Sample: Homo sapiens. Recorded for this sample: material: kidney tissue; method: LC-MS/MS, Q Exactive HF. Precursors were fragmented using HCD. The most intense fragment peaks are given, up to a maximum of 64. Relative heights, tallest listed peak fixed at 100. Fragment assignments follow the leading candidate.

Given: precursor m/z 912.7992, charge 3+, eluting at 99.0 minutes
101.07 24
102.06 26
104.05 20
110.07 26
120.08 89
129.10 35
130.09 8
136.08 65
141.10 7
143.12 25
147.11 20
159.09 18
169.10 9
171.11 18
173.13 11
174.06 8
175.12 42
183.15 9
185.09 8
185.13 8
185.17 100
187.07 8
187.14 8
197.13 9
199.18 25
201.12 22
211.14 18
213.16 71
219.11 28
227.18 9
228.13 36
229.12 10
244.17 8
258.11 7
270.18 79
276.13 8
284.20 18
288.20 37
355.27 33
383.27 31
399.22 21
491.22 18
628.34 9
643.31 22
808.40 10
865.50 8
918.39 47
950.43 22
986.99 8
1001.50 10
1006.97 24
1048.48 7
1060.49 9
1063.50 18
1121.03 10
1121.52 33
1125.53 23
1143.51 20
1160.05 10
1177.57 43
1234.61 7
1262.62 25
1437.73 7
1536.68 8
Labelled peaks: 491.22 [y4], 918.39 [y8], 1143.51 [y10], 950.43 [y16(2+)], 1006.97 [y17(2+)], 1121.03 [y19(2+)], 1177.57 [y20(2+)], 1262.62 [y22(2+)], 213.16 [b2], 270.18 [b3], 383.27 [b4], 185.17 [a2], 355.27 [a4], 143.12 [GI-CO internal], 171.11 [GI internal], 183.15 [LP-CO internal], 185.09 [PS internal], 199.18 [IL-CO internal], 201.12 [LD-CO internal], 211.14 [LP internal], 227.18 [IL internal], 229.12 [LD internal], 284.20 [GIL internal], 399.22 [GILD internal], 101.07 [imm Q], 102.06 [imm E], 110.07 [imm H], 120.08 [imm F]
Assignment: LVGILDILDEENRLPQPSDQHFTS (confidence 0.90)
PTMs: none; Molecular formula: C120H190N32O41; Monoisotopic mass: 2735.3766 Da; Intensity explained: 60%; Bonds covered: 9 of 23; Source protein: Unconventional myosin-VI (MYO6, Q9UM54); Species: Homo sapiens; Neutral mass: 2735.376 Da